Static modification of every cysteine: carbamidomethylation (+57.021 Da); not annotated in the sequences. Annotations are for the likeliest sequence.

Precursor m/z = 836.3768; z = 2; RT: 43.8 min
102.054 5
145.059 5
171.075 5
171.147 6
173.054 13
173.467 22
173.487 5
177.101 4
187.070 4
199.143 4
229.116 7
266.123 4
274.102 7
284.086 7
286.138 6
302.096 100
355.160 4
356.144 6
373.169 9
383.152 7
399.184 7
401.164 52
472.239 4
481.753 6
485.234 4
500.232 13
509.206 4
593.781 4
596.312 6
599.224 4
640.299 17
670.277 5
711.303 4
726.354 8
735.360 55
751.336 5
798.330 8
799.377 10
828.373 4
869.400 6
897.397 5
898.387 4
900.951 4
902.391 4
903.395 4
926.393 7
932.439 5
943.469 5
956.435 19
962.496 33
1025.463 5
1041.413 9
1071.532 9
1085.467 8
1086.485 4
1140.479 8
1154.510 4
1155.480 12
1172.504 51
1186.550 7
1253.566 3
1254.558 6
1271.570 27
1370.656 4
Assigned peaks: y5+ at 640.299, y7+ +TQ at 869.400, y8+ +S at 956.435, y9+ +E at 1085.467, y10+ +S at 1172.504, y11+ +V at 1271.570, y12+ +V at 1370.656, b2+ +DG at 173.054, b3+ +E at 302.096, b4+ +V at 401.164, b5+ +V at 500.232, y2-H2O+ at 229.116, y4-H2O+ at 485.234, y6-NH3+ at 751.336, y10-H2O+ at 1154.510, y10-NH3+ at 1155.480, y11-H2O+ at 1253.566, y11-NH3+ at 1254.558, b3-H2O+ at 284.086, b4-H2O+ at 383.152, a2+ at 145.059, a3+ at 274.102, a4+ at 373.169, a5+ at 472.239, int VV-CO at 171.147, int GE at 187.070, int VV at 199.143, int QH at 266.123, int GEV at 286.138, int HQQD at 509.206, immonium E at 102.054
Best match: DGEVVSESTQHQQDI
Confidence: near certain
Mods: none | Formula: C67H106N20O30 | Calculated mass: 1670.7384 Da | Precursor mass error: +0.4 ppm | Matched intensity: 60% | Bonds covered: 8 of 14 | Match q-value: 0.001 | Protein match: Desmin (H4Q32_008074, A0ABQ8MF67) | Protein positions: 441-455 | Species: Labeo rohita | Precursor neutral mass: 1670.739 Da | Order not fixed by the main ion series: D1-G2, T9-Q10, H11-I15

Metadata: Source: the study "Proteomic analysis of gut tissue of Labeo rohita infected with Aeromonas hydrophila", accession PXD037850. Sample from Labeo rohita. Conditions of this sample: material: intestine tissue; treatment: vehicle (PBS injection); time: 48 hours post infection. Digestion enzyme: trypsin. MS2 spectra: HCD, acquired on Orbitrap Fusion.